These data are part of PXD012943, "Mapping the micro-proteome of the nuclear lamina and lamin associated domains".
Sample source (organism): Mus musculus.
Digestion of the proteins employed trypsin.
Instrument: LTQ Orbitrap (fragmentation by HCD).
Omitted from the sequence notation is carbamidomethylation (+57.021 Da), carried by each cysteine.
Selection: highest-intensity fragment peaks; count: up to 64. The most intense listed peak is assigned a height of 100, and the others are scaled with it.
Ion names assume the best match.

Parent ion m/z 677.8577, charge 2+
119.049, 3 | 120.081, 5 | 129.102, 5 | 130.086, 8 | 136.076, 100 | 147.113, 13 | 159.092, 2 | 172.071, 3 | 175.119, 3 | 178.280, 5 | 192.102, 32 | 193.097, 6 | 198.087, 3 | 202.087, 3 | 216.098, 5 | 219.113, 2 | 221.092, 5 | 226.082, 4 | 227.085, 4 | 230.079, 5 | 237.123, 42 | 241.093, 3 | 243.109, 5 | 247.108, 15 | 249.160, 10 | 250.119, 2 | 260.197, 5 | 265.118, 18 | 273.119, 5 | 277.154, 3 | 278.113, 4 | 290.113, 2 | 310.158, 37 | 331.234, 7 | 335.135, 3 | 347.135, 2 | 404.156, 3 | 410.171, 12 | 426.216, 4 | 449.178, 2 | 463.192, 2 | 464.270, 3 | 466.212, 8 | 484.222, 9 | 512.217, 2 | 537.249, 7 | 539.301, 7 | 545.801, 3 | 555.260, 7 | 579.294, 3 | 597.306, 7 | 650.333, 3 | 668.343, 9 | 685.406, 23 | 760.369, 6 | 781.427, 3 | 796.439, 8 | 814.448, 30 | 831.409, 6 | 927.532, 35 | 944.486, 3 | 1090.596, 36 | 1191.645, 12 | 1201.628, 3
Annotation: 129.102 (y1-H2O), 130.086 (y1-NH3), 136.076 (immonium Y), 147.113 (y1), 237.123 (a2), 247.108 (b2-H2O), 249.160 (YL-CO internal), 260.197 (y2), 265.118 (b2), 277.154 (YL internal), 331.234 (y3), 410.171 (b3-H2O), 426.216 (K[Biotin]A internal), 464.270 (y6++), 466.212 (EK[Biotin]-H2O internal), 484.222 (EK[Biotin] internal), 537.249 (EK[Biotin]A-H2O internal), 539.301 (K[Biotin]AI internal), 545.801 (y7++), 555.260 (EK[Biotin]A internal), 579.294 (LEK[Biotin]-H2O internal), 597.306 (LEK[Biotin] internal), 668.343 (LEK[Biotin]A internal), 685.406 (y4), 760.369 (YLEK[Biotin] internal), 796.439 (y5-H2O), 814.448 (y5), 927.532 (y6), 1090.596 (y7), 1191.645 (y8)
Candidates, best first:
1. YTYLEK[Biotin]AIK (prob. 0.90)
Formula: C64H99N13O17S | Precursor mass error: +0.4 ppm | Bonds covered: 8 of 8 | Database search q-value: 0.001 | Order not fixed by the main ion series: none